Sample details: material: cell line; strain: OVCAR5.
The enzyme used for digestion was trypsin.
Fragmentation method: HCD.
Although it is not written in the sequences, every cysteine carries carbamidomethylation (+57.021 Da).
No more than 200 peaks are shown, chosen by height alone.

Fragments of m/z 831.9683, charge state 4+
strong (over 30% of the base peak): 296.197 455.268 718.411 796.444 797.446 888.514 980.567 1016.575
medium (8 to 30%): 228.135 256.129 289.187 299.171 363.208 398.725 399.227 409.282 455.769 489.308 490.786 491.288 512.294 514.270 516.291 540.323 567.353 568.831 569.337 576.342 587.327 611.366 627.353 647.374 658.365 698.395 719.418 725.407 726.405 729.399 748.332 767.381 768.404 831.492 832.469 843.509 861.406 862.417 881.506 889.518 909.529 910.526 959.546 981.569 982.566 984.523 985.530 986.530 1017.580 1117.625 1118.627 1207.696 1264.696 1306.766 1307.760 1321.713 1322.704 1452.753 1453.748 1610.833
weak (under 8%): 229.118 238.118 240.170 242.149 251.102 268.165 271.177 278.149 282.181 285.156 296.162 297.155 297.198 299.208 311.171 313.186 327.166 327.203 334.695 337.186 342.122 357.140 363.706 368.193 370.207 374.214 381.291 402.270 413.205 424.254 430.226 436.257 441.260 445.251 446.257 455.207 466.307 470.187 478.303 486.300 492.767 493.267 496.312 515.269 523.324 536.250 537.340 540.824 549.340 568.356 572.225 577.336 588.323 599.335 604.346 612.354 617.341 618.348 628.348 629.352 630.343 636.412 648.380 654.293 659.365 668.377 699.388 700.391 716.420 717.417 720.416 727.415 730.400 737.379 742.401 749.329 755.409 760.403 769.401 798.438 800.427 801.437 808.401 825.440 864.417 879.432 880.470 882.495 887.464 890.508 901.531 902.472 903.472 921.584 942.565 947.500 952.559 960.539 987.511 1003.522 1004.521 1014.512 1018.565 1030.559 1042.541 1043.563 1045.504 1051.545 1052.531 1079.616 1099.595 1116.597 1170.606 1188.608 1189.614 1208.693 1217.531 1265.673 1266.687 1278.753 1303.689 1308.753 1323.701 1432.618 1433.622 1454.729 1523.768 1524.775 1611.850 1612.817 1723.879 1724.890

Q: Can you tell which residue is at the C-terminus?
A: K = lysine.

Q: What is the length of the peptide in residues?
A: Residues: 38.

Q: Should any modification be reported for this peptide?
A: No reportable modification.

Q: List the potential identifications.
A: {"RAAAAAVGGALAVGAVPVVLSAMGFTGAGIAASSIAAK": 0.99}

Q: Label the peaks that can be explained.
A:
228.135 → int(AVG)
242.149 → int(AAV)
268.165 → int(AVP)
271.177 → y3-H2O
285.156 → int(AAAA)
289.187 → y3
296.197 → int(VPV)
297.198 → int(VPV) isotope
299.171 → int(AAVG)
313.186 → int(AAAV)
327.203 → int(VGAV)
334.695 → b8++
363.208 → b9++
398.725 → b10++
399.227 → b10++ isotope
402.270 → y4
409.282 → int(PVVL)
441.260 → b5
455.268 → b11++
455.769 → b11++ isotope
489.308 → y5
490.786 → b12++
491.288 → b12++ isotope
496.312 → int(PVVLS)
512.294 → b6
540.323 → b13++
540.824 → b13++ isotope
567.353 → int(PVVLSA)
568.356 → int(PVVLSA) isotope
568.831 → b14++
569.337 → b14++ isotope
576.342 → y6
604.346 → b15++
611.366 → b7
630.343 → y7-NH3
647.374 → y7
648.380 → y7 isotope
668.377 → b8
718.411 → y8
719.418 → y8 isotope
720.416 → y8 2nd isotope
725.407 → b9
726.405 → b9 isotope
727.415 → b9 2nd isotope
796.444 → b10
797.446 → b10 isotope
888.514 → y10
889.518 → y10 isotope
901.531 → b21++
909.529 → b11
910.526 → b11 isotope
959.546 → y11
980.567 → b12
981.569 → b12 isotope
982.566 → b12 2nd isotope
1016.575 → y12
1017.580 → y12 isotope
1079.616 → b13
1099.595 → y13-H2O
1117.625 → y13
1118.627 → y13 isotope
1207.696 → b15
1208.693 → b15 isotope
1264.696 → y14
1303.689 → y15-H2O
1306.766 → b16
1307.760 → b16 isotope
1308.753 → b16 2nd isotope
1321.713 → y15
1452.753 → y16
1453.748 → y16 isotope
1523.768 → y17
1524.775 → y17 isotope
1610.833 → y18